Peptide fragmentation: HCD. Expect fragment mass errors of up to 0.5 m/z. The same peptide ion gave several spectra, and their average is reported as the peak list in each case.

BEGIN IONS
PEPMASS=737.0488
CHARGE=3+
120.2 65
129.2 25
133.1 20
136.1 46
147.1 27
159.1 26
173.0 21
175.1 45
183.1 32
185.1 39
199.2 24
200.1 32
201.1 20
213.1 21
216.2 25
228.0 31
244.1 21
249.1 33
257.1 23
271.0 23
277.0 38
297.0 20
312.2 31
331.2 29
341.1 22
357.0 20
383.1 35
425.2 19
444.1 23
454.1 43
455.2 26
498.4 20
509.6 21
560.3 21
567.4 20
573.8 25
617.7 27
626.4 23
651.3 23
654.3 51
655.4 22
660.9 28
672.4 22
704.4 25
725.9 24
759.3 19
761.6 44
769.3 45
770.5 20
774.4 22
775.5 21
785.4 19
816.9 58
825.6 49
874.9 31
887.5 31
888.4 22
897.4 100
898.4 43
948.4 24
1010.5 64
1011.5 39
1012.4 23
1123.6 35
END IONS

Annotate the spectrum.
159.1	b2
175.1	y1
312.2	y2
383.1	y3
444.1	b5-17
454.1	y4
560.3	b6
567.4	y5
626.4	y11^2 or y17^3
654.3	y6
655.4	y6 isotope
725.9	y13^2
759.3	b8
761.6	y14^2
769.3	y7
770.5	y7 isotope
825.6	y15^2
874.9	y16^2
897.4	y8
898.4	y8 isotope
1010.5	y9
1011.5	y9 isotope
1123.6	y10

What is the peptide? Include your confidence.
  GTSSQVQAAQQLIQDSLAAHR (very strong, 99%)

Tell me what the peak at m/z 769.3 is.
m/z 769.3 is y7: the last 7 residues (DSLAAHR), charge 1+.

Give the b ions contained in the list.
b2, b6 and b8.

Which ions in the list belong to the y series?
y1, y2, y3, y4, y5, y6, y7, y8, y9, y10, y13, y14, y15 and y16.